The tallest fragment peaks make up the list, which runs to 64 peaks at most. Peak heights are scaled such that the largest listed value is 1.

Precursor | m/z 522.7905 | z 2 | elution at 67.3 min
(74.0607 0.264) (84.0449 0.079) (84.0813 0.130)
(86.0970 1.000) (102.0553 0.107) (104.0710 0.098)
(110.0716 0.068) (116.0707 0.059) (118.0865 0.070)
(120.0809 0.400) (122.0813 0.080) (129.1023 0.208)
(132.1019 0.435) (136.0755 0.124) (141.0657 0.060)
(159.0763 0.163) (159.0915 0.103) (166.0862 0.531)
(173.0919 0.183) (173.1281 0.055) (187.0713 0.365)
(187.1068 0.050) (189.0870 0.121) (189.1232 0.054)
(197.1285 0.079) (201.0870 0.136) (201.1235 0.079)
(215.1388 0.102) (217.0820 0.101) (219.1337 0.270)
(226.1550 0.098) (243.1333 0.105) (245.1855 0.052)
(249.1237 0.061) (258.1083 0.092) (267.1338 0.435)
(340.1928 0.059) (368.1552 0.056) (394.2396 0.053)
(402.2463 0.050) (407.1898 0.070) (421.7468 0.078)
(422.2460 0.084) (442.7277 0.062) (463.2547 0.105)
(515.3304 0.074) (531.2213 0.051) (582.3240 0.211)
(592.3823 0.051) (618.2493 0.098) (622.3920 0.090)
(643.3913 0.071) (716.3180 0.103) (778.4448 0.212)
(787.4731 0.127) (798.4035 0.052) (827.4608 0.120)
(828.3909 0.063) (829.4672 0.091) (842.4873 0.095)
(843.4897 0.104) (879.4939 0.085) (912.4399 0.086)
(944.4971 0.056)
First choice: GEAPKVPVTF 0.99
Calculated mass: 1043.5651 Da; Neutral mass: 1043.566 Da; Residues whose order the peaks leave open: G1-E2, P4-V6
Fragment ions:
(74.0607 0.264)(immonium T) (84.0449 0.079)(immonium E-H2O) (84.0813 0.130)(immonium K-NH3)
(86.0970 1.000)(?) (102.0553 0.107)(immonium E) (104.0710 0.098)(?)
(110.0716 0.068)(?) (116.0707 0.059)(?) (118.0865 0.070)(?)
(120.0809 0.400)(immonium F) (122.0813 0.080)(?) (129.1023 0.208)(?)
(132.1019 0.435)(?) (136.0755 0.124)(?) (141.0657 0.060)(?)
(159.0763 0.163)(a2) (159.0915 0.103)(?) (166.0862 0.531)(y1)
(173.0919 0.183)(?) (173.1281 0.055)(?) (187.0713 0.365)(b2)
(187.1068 0.050)(?) (189.0870 0.121)(?) (189.1232 0.054)(?)
(197.1285 0.079)(?) (201.0870 0.136)(?) (201.1235 0.079)(?)
(215.1388 0.102)(?) (217.0820 0.101)(?) (219.1337 0.270)(?)
(226.1550 0.098)(?) (243.1333 0.105)(?) (245.1855 0.052)(?)
(249.1237 0.061)(y2-H2O) (258.1083 0.092)(b3) (267.1338 0.435)(y2)
(340.1928 0.059)(b7 2+) (368.1552 0.056)(?) (394.2396 0.053)(y7 2+)
(402.2463 0.050)(?) (407.1898 0.070)(?) (421.7468 0.078)(?)
(422.2460 0.084)(?) (442.7277 0.062)(?) (463.2547 0.105)(y4)
(515.3304 0.074)(?) (531.2213 0.051)(?) (582.3240 0.211)(b6)
(592.3823 0.051)(?) (618.2493 0.098)(?) (622.3920 0.090)(int PKVPVT)
(643.3913 0.071)(?) (716.3180 0.103)(?) (778.4448 0.212)(b8)
(787.4731 0.127)(y7) (798.4035 0.052)(?) (827.4608 0.120)(?)
(828.3909 0.063)(?) (829.4672 0.091)(?) (842.4873 0.095)(?)
(843.4897 0.104)(?) (879.4939 0.085)(b9) (912.4399 0.086)(?)
(944.4971 0.056)(?)
Probably co-isolated: TEHYSPLSL, charge 2, m/z 523.76; its peaks: 132.1019: y1, 219.1337: y2, 368.1552: b3, 531.2213: b4, 618.2493: b5, 828.3909: b7

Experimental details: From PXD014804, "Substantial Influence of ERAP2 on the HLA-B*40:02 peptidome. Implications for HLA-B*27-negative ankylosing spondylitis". organism=Homo sapiens. Conditions of this sample: strain: HMy2.C1R transfected with HLA-B*40:02; material: B lymphoblastoid cells; extract: HLA class I-bound peptides (W6/32 immunoaffinity, acid elution). Was there a digestion step? No, the peptides were measured without protease treatment. Mass spectrometer: Q Exactive. Fragmentation method: HCD.